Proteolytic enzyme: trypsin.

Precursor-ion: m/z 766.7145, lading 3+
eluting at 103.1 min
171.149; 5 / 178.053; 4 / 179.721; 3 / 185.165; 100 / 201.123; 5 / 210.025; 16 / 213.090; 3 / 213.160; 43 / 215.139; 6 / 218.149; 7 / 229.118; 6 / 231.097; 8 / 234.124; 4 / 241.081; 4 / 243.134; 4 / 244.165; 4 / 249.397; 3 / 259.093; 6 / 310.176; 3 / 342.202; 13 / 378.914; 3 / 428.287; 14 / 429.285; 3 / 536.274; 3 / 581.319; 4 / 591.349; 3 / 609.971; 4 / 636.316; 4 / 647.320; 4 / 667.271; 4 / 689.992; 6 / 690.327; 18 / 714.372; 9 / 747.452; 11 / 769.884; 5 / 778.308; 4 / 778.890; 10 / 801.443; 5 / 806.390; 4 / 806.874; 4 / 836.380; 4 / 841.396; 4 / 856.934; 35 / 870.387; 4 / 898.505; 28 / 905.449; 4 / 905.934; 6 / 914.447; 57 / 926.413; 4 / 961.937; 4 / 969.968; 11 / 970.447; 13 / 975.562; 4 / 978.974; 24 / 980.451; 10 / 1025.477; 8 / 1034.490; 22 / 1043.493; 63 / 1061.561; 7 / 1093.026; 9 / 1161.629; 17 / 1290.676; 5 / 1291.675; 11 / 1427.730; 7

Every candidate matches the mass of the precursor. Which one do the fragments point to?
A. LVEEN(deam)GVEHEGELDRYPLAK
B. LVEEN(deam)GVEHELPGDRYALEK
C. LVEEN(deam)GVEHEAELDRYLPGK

A, peptide LVEEN(deam)GVEHEGELDRYPLAK. For the b and y ions, the match counts are 18 for A, 13 for B and 13 for C.

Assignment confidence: 0.99
Annotated peaks: {"185.165": "a2", "201.123": "y2-NH3", "213.160": "b2", "215.139": "int EL-CO", "218.149": "y2", "229.118": "int VE", "231.097": "int EE-CO", "241.081": "int EE-H2O", "243.134": "int EL", "259.093": "int EE", "342.202": "b3", "428.287": "y4", "581.319": "y10 2+", "591.349": "y5", "714.372": "y12 2+", "747.452": "y6", "769.884": "y13-H2O 2+", "778.890": "y13 2+", "856.934": "y15 2+", "905.449": "y16-H2O 2+", "905.934": "y16-NH3 2+", "914.447": "y16 2+", "969.968": "y17-H2O 2+", "970.447": "y17-NH3 2+", "975.562": "y8", "978.974": "y17 2+", "1034.490": "y18-H2O 2+", "1043.493": "y18 2+", "1093.026": "y19 2+", "1161.629": "y10", "1290.676": "y11", "1427.730": "y12"}